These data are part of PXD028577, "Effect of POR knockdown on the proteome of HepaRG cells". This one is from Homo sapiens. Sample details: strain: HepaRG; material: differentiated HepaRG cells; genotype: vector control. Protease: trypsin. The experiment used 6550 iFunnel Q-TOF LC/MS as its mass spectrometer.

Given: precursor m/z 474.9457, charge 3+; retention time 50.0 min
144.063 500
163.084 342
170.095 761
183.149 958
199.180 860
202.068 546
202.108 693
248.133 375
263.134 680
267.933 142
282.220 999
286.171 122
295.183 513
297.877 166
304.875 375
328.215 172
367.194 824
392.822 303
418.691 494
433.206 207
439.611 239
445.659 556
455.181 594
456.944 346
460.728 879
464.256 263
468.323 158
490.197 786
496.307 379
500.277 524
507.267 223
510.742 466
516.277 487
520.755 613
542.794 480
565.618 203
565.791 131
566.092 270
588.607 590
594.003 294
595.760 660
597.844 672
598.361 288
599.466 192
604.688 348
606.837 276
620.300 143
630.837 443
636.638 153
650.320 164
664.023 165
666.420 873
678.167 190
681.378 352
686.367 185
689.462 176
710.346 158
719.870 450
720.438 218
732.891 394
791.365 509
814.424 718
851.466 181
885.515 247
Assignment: PLTLALGAFLNHR
Probability: 40%
Close rivals: nothing close
Observed mass: 1421.815 Da
Ions assigned: 183.15 a2, 464.26 y8²⁺, 496.31 b5, 606.84 y11²⁺, 666.42 b7, 686.37 y5, 814.42 y7